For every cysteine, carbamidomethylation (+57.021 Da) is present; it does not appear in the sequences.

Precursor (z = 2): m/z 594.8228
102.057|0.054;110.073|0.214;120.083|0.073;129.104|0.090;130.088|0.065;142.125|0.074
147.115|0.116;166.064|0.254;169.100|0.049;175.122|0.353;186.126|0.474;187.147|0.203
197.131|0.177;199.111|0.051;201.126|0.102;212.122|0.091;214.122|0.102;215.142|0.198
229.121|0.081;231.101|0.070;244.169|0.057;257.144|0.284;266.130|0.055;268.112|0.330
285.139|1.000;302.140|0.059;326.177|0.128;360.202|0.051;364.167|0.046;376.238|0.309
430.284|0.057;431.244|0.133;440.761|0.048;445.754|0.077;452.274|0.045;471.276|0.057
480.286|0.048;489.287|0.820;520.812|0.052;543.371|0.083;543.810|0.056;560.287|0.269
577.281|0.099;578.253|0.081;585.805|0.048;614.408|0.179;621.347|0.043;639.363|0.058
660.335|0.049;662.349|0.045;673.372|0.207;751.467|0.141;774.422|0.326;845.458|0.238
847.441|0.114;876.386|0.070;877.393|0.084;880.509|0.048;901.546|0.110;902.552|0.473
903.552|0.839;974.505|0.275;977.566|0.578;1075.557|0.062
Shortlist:
  LTEATLEANAR (confidence 99%)
Molecular formula: C49H85N15O19; Theoretical neutral mass: 1187.6146 Da; Error: +13.8 ppm; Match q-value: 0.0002; Precursor neutral mass: 1187.631 Da; Stretches of unproven order: N9-A10
What each peak is:
102.057,immonium E
175.122,y1
187.147,a2
197.131,b2-H2O
215.142,b2
302.140,int TEA
326.177,b3-H2O
360.202,y3
431.244,y4
560.287,y5
673.372,y6
774.422,y7
845.458,y8
974.505,y9
1075.557,y10

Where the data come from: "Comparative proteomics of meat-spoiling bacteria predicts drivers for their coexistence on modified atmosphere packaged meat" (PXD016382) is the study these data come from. Experimental condition: material: bacterial cells; medium: meat simulation medium; time: exponential growth phase. Enzyme used for proteolysis: trypsin. Measured on Q Exactive HF-X (HCD).